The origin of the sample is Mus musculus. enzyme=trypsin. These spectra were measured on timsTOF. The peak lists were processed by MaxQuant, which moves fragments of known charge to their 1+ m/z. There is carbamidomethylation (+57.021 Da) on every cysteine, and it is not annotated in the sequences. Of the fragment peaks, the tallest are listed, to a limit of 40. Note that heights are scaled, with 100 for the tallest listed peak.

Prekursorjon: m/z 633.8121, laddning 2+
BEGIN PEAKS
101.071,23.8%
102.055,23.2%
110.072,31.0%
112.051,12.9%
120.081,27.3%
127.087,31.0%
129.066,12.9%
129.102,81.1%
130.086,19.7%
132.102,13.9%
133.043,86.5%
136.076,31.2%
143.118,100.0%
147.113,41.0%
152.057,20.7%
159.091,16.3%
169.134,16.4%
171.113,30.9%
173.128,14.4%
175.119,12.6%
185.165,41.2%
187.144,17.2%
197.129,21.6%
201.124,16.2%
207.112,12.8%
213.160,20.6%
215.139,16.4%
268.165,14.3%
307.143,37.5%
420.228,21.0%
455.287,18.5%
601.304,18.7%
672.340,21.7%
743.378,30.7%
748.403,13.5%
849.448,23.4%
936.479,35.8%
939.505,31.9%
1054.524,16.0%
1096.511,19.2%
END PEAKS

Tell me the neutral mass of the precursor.
From (m/z − 1.00728) × 2 we get 1265.610 Da.

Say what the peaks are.
129.102,y1-H2O
130.086,y1-NH3
133.043,imm(C(cam))
143.118,a2
147.113,y1
171.113,b2
307.143,y2
420.228,y3
748.403,y6
849.448,y7
936.479,y8
1096.511,y9

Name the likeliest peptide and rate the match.
GICSTTNILCK - almost certain